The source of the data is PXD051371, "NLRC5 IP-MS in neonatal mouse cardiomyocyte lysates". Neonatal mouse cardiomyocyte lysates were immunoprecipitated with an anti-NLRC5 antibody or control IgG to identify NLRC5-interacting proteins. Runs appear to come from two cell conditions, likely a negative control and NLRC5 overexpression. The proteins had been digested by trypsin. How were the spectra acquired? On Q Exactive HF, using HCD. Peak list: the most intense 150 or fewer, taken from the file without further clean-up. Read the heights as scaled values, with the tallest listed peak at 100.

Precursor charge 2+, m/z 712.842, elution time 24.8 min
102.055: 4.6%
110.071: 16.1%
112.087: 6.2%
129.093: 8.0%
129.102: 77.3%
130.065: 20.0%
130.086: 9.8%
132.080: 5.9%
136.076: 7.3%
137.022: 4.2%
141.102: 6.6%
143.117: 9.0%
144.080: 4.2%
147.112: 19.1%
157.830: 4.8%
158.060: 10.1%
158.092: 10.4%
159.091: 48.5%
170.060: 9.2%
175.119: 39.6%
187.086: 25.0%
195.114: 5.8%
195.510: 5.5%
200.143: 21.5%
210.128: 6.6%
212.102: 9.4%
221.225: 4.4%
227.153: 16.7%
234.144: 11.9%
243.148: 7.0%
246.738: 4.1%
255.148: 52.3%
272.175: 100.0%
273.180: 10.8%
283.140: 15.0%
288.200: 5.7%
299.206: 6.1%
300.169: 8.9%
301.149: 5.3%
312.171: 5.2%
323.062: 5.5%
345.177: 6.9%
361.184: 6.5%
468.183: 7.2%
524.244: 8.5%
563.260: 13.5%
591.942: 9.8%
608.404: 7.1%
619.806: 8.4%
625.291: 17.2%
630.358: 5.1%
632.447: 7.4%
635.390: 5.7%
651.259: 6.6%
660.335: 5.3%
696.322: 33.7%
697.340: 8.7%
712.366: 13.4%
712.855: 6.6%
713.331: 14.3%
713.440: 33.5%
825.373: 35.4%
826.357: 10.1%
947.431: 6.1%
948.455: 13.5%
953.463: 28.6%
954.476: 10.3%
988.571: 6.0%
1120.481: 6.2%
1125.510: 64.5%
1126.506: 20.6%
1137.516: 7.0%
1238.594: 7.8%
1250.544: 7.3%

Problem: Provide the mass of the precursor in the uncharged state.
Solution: From (m/z − 1.00728) × 2 we get 1423.669 Da.

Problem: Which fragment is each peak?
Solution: 175.12 = y1, 361.18 = y3, 524.24 = y4, 625.29 = y5, 696.32 = y6, 825.37 = y7, 953.46 = y8, 1125.51 = y10, 563.26 = y10++, 1238.59 = y11, 619.81 = y11++, 300.17 = b2, 158.09 = y1-NH3, 272.18 = a2, 301.15 = internal-GDK, 102.06 = E immonium, 112.09 = R-NH3 immonium, 136.08 = Y immonium, 159.09 = W immonium, 273.18 = a2 M+1, 1126.51 = y10 M+1

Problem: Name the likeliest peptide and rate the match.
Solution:
  WIGDKEATYGER (secure)